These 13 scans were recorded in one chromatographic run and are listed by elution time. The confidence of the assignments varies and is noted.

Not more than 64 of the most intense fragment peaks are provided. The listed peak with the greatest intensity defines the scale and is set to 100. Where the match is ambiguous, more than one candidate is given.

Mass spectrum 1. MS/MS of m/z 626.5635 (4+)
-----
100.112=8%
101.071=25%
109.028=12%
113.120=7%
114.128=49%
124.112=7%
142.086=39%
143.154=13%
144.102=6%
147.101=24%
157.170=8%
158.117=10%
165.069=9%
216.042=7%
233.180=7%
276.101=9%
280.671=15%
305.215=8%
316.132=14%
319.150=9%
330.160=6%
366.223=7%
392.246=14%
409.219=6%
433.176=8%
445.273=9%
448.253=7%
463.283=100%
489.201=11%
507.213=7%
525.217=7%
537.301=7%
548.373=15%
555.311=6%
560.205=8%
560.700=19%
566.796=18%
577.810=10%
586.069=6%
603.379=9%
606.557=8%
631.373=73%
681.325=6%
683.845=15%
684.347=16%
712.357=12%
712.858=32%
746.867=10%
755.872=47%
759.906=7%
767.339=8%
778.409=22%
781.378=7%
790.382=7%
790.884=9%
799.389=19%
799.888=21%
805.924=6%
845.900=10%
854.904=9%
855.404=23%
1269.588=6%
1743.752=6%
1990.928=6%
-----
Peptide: [TMTpro]-SAPAM[Oxidation]QSSGSFNY[Phospho]ARPK[TMTpro]
Conf.: almost certain, 99%
Also possible: none
Peak identities:
101.071	imm Q
216.042	imm Y(ph)
305.215	tag ion
316.132	PAM[Oxidation] internal
392.246	b1
445.273	b2-H2O
463.283	b2
548.373	y2
566.796	y6^2
603.379	a4
631.373	b4
683.845	y8^2
684.347	y8^2+i
712.357	y9^2
746.867	y10-H2O^2
755.872	y10^2
778.409	b5
790.382	y11-H2O^2
790.884	y11-H2O^2+i
799.389	y11^2
799.888	y11^2+i
854.904	y12-NH3^2

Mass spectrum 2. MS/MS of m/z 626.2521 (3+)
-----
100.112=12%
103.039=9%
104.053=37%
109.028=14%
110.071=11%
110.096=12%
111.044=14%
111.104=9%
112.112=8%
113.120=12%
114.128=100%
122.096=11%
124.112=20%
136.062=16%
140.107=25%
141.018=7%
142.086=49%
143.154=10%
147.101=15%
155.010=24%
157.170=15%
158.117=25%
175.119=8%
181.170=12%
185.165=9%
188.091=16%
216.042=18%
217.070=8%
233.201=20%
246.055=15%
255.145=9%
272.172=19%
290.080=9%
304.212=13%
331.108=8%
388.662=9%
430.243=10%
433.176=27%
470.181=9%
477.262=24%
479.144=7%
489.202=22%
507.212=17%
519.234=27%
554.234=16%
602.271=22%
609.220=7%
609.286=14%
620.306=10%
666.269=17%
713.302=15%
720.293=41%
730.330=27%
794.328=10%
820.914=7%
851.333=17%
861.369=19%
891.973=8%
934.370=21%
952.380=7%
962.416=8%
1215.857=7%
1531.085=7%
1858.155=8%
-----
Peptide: [TMTpro]-GDY[Phospho]MTMQM[Oxidation]SC[Carbamidomethyl]PR
Conf.: almost certain, 99%
Also possible: none
Peak identities:
104.053	imm M
175.119	y1
216.042	imm Y(ph)
255.145	y2-NH3
272.172	y2
388.662	y6-H2O^2
477.262	b2
519.234	y4
602.271	y5-CH4SO
666.269	y5
720.293	b3
730.330	y6-CH4SO
794.328	y6
851.333	b4
861.369	y7-CH4SO
934.370	b5-H2O
952.380	b5
962.416	y8-CH4SO

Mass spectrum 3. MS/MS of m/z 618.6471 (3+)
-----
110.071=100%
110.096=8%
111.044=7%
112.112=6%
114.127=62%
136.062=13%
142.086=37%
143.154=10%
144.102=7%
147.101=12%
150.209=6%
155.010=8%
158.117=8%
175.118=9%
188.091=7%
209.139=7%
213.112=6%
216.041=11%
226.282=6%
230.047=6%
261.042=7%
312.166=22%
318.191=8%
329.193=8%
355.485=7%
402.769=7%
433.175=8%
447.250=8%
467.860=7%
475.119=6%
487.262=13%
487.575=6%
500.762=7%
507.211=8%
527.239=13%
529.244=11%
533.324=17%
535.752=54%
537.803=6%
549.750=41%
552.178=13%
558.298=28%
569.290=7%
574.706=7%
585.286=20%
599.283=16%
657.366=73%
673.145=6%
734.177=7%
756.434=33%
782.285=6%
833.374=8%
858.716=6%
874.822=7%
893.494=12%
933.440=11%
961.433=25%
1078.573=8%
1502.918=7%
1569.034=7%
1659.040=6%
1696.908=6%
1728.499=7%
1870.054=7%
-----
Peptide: [TMTpro]-LDY[Phospho]GQHVVAGTPGR
Conf.: almost certain, 99%
Also possible: none
Peak identities:
110.071	imm H
175.118	y1
216.041	imm Y(ph)
312.166	y3-NH3
329.193	y3
447.250	y9^2
487.262	y5
533.324	b2
549.750	b6^2
558.298	y6
599.283	b7^2
657.366	y7
756.434	y8
833.374	b4
893.494	y9
933.440	a5
961.433	b5
1078.573	y11

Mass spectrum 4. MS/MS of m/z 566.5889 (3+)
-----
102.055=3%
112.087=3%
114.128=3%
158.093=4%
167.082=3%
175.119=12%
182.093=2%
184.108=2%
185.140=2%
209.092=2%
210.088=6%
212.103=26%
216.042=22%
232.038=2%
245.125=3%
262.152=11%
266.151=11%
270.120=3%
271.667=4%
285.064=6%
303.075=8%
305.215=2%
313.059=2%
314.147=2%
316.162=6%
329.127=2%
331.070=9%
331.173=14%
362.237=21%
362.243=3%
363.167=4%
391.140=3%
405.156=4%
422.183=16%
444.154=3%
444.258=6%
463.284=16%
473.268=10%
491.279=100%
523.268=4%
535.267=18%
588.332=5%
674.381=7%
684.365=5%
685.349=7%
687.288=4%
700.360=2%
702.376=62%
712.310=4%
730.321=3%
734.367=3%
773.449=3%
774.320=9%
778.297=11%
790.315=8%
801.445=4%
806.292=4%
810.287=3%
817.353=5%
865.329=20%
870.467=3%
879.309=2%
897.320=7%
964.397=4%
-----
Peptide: [Acetyl]-S[Phospho]AEEMVQIRLEDR
Conf.: about even, 60%
Also possible: none
Peak identities:
102.055	imm E
112.087	imm R-NH3
158.093	y1-NH3
175.119	y1
700.360	y11-H2O^2
801.445	y6
879.309	b7-H2O
897.320	b7

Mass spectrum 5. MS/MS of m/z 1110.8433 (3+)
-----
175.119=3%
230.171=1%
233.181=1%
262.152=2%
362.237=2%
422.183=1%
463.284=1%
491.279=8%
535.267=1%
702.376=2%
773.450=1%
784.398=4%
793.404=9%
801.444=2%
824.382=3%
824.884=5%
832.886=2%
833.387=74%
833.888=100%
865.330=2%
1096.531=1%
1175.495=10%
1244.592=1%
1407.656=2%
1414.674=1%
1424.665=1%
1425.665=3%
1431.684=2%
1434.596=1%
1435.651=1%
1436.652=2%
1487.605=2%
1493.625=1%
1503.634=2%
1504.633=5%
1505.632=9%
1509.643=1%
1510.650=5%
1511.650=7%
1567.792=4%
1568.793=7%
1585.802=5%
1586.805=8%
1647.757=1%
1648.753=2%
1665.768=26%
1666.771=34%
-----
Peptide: [TMTpro]-WM[Oxidation]RPHEFC[Carbamidomethyl]AEPK[TMTpro]FIC[Carbamidomethyl]EDMS[Phospho]R
Conf.: about even, 60%
Also possible: none
Peak identities:
175.119	y1
824.382	b10-NH3^2
824.884	y10-H2O^2
832.886	b10^2
833.888	y10^2
1568.793	y10-H3PO4
1647.757	b10-NH3
1648.753	y10-H2O
1665.768	precursor^2
1666.771	y10

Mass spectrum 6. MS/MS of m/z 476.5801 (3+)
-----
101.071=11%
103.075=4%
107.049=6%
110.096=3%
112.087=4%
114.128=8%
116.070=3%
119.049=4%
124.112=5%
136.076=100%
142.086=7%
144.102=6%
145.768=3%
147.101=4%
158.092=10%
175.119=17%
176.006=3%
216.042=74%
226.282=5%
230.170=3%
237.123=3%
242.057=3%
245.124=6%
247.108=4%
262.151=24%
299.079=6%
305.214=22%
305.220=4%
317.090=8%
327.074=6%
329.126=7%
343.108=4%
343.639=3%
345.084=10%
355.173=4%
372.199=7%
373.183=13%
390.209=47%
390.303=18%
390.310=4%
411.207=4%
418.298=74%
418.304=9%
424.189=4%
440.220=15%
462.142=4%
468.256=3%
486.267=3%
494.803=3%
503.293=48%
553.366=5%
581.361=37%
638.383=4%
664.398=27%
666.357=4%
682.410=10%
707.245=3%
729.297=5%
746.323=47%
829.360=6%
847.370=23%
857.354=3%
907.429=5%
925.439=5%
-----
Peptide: [TMTpro]-LYTY[Phospho]IQSR
Conf.: almost certain, 99%
Also possible: none
Peak identities:
101.071	imm Q
112.087	imm R-NH3
136.076	imm Y
158.092	y1-NH3
175.119	y1
216.042	imm Y(ph)
245.124	y2-NH3
262.151	y2
305.214	tag ion
317.090	TY[Phospho]-CO internal
327.074	TY[Phospho]-H2O internal
345.084	TY[Phospho] internal
372.199	y3-H2O
373.183	y3-NH3
390.209	y3
390.303	a1
418.298	b1
424.189	y6^2
486.267	y4-NH3
503.293	y4
553.366	a2
581.361	b2
664.398	b3-H2O
682.410	b3
729.297	y5-NH3
746.323	y5
829.360	y6-H2O
847.370	y6
907.429	b4-H2O
925.439	b4

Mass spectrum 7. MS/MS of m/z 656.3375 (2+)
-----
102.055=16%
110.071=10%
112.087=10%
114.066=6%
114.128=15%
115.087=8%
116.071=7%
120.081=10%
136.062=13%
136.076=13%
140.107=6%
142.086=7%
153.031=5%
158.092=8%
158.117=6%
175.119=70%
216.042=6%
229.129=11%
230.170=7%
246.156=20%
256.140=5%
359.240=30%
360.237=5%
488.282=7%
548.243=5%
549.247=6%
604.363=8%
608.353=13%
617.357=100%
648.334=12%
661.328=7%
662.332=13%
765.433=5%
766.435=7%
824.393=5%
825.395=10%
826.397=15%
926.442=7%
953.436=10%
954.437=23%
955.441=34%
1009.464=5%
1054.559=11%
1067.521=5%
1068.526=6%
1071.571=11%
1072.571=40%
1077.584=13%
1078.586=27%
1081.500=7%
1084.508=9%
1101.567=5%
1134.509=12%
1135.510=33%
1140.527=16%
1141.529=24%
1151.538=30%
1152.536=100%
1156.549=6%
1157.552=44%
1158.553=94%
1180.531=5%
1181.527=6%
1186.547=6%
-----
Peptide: [TMTpro]-Y[Phospho]LYEIAR
Conf.: almost certain, 98%
Also possible: none
Peak identities:
102.055	imm E
112.087	imm R-NH3
136.076	imm Y
158.092	y1-NH3
175.119	y1
216.042	imm Y(ph)
229.129	y2-NH3
246.156	y2
359.240	y3
488.282	y4
548.243	b1
661.328	b2
824.393	b3
953.436	b4

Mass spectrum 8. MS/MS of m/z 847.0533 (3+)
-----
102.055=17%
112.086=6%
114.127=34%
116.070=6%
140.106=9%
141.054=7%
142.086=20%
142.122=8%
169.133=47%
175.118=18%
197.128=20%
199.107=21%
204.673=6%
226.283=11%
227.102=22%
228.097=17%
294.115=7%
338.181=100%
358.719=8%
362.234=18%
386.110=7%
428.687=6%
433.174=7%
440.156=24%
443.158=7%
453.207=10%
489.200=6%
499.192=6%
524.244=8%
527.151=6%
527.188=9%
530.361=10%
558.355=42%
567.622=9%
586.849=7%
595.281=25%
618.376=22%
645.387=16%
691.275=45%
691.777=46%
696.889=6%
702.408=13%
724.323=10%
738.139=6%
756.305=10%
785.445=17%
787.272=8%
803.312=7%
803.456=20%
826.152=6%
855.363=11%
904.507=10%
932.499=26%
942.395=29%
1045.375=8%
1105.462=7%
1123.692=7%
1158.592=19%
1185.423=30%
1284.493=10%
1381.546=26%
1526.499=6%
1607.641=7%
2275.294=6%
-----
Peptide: [TMTpro]-GPVSGTEPEPVY[Phospho]SMEAADYR
Conf.: almost certain, 99%
Also possible: none
Peak identities:
102.055	imm E
112.086	imm R-NH3
169.133	PV-CO internal
175.118	y1
197.128	PV internal
199.107	EP-CO internal
227.102	EP internal
338.181	y2
362.234	b1
440.156	PVY[Phospho] internal
453.207	y3
524.244	y4
527.188	PVY[Phospho]S internal
530.361	a3
558.355	b3
595.281	y5
645.387	b4
691.275	y11^2
691.777	y11^2+i
702.408	b5
724.323	y6
785.445	b6-H2O
787.272	PVY[Phospho]SME internal
803.456	b6
855.363	y7
904.507	a7
932.499	b7
942.395	y8
1158.592	b9
1185.423	y9
1284.493	y10
1381.546	y11
1607.641	y13

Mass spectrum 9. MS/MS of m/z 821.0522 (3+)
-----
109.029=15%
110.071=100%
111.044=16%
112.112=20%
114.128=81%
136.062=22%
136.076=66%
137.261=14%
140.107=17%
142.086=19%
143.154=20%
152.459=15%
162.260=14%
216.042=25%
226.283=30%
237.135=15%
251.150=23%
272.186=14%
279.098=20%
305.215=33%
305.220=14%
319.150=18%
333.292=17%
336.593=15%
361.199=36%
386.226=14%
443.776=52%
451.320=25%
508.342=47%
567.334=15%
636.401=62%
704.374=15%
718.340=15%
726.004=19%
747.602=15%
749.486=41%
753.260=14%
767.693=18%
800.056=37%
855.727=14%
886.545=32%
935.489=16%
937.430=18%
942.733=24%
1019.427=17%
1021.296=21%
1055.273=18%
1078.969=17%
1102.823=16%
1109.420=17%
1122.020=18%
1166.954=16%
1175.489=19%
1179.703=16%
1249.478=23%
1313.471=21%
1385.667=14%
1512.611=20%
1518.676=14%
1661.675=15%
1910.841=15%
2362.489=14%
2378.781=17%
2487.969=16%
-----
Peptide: [TMTpro]-SWM[Oxidation]DDY[Phospho]DYVHLQGK[TMTpro]
Conf.: highly likely, 85%
Also possible: none
Peak identities:
110.071	imm H
136.076	imm Y
216.042	imm Y(ph)
305.215	tag ion
443.776	y5^2
451.320	y1
508.342	y2
636.401	y3
749.486	y4
886.545	y5
1249.478	b7-CH4SO
1313.471	b7

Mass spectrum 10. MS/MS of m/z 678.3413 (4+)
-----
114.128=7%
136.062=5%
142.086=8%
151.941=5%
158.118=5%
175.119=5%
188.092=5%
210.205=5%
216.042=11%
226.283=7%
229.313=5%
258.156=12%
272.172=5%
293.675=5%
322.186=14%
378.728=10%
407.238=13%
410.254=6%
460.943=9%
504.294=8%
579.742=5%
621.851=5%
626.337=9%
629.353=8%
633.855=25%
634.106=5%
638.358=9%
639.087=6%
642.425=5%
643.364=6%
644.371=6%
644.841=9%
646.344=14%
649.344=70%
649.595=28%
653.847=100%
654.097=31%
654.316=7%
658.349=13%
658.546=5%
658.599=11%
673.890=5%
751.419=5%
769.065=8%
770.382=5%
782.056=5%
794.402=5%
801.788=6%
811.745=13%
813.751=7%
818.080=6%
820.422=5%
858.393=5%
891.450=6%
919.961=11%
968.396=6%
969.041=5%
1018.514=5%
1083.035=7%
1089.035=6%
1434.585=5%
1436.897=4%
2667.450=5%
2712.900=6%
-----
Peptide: [TMTpro]-LSSARPGGLGSSS[Phospho]LY[Phospho]GLGASRPR
Conf.: less likely, 35%
Also possible: [TMTpro]-LSSARPGGLGSS[Phospho]SLY[Phospho]GLGASRPR, less likely, 35%
Positional isomers that this scan does not fully resolve.
Peak identities (first sequence):
175.119	y1
216.042	imm Y(ph)
258.156	y4^2
272.172	y2
293.675	y5^2
322.186	y6^2
378.728	y7^2
407.238	y8^2
410.254	b5^2
626.337	y6-NH3
643.364	y6
644.371	b11^2
653.847	precursor-H3PO4^4
654.097	precursor-H3PO4^4+i

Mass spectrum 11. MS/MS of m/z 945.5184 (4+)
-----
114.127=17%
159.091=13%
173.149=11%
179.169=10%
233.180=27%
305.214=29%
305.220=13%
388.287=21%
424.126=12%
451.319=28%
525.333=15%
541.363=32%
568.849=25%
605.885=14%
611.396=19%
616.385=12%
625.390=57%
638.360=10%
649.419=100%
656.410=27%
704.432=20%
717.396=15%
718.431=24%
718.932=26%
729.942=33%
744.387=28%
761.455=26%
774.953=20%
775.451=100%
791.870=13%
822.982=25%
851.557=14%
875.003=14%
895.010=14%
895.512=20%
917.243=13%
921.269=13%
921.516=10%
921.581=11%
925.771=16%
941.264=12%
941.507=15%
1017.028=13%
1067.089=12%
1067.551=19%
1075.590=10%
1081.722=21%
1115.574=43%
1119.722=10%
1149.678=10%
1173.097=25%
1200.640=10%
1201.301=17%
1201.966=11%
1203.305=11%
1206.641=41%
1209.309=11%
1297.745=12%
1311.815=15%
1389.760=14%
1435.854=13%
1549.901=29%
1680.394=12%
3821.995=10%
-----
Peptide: [TMTpro]-NK[TMTpro]PTSLWNPTY[Phospho]GSWFTEK[TMTpro]PTK[TMTpro]
Conf.: highly likely, 95%
Also possible: none
Peak identities:
159.091	imm W
305.214	tag ion
451.319	y1
525.333	b4^2
541.363	y4^2
568.849	b5^2
605.885	y5^2
616.385	b6-H2O^2
625.390	b6^2
649.419	y3
656.410	y6^2
718.431	b7^2
718.932	b7^2+i
729.942	y7^2
775.451	b8^2
822.982	y8^2
851.557	b2
895.010	y10^2
895.512	y10^2+i
941.264	precursor-NH3^4
941.507	precursor-NH3^4+i
1081.722	y4
1115.574	y13^2
1311.815	y6
1435.854	b7
1549.901	b8

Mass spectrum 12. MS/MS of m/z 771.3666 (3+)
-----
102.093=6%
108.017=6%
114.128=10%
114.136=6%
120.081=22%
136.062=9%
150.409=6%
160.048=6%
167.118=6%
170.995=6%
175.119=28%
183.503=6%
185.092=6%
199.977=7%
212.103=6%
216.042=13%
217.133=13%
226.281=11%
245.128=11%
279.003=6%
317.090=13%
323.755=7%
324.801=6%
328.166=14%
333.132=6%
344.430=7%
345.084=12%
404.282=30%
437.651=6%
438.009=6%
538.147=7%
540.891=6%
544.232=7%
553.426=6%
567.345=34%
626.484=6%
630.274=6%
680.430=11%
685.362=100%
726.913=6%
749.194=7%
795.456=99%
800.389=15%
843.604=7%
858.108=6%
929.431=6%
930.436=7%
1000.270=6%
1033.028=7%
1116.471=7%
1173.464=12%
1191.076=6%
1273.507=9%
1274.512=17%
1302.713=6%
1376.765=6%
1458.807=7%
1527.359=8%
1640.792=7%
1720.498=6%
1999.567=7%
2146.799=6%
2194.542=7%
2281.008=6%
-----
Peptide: [TMTpro]-VYIDPFTY[Phospho]EDPNEAVR
Conf.: highly likely, 95%
Also possible: [TMTpro]-VYIDPFT[Phospho]YEDPNEAVR, less likely, 5%
Positional isomers that this scan does not fully resolve.
Peak identities (first sequence):
120.081	imm F
175.119	y1
212.103	PN internal
216.042	imm Y(ph)
217.133	PF-CO internal
245.128	PF internal
317.090	TY[Phospho]-CO internal
345.084	TY[Phospho] internal
404.282	b1
567.345	b2
680.430	b3
685.362	y6
795.456	b4
800.389	y7
929.431	y8
930.436	y8+i
1273.507	y10

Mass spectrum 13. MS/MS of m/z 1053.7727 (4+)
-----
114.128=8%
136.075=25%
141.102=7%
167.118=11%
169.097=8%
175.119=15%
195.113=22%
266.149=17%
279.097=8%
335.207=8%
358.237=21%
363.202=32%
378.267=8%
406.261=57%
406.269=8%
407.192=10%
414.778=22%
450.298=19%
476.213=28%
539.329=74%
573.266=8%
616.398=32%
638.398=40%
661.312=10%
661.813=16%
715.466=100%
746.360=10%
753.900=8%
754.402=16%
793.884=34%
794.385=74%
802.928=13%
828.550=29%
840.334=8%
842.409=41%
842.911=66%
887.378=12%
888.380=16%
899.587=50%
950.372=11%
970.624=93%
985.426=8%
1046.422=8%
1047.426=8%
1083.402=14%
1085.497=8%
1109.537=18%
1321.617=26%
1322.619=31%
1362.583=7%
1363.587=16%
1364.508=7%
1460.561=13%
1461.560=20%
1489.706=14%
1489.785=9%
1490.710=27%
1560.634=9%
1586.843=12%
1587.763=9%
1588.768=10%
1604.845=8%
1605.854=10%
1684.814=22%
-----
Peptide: [TMTpro]-TPLVLAAPPPDSPPAEDVY[Phospho]DVPPPAPDLY[Phospho]DVPPGLR
Conf.: more likely than not, 75%
Also possible: [TMTpro]-TPLVLAAPPPDS[Phospho]PPAEDVYDVPPPAPDLY[Phospho]DVPPGLR, less likely, 15%
Positional isomers that this scan does not fully resolve.
Peak identities (first sequence):
136.075	imm Y
141.102	AP-CO internal
167.118	PP-CO internal
169.097	AP internal
175.119	y1
195.113	PP internal
266.149	APP internal
363.202	APPP internal
378.267	a1
406.261	b1
407.192	PPPD internal
539.329	y5
616.398	b3
638.398	y6
661.312	y11^2
715.466	b4
793.884	y14^2
828.550	b5
842.409	y15^2
842.911	y15^2+i
899.587	b6
970.624	b7
1109.537	y9
1321.617	y11
1322.619	y11+i
1489.706	y13

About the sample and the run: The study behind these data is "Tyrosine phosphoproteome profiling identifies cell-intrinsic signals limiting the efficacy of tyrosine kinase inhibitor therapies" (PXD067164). Sampled organism(s): Homo sapiens. Conditions of this sample: material: cultured cancer cells; medium: RPMI-1640 with 10% FBS; extract: phosphotyrosine peptide immunoprecipitation then Fe-NTA enrichment. Cleavage enzyme: trypsin. Fragmentation was carried out by HCD, with Orbitrap Exploris 480 as the instrument.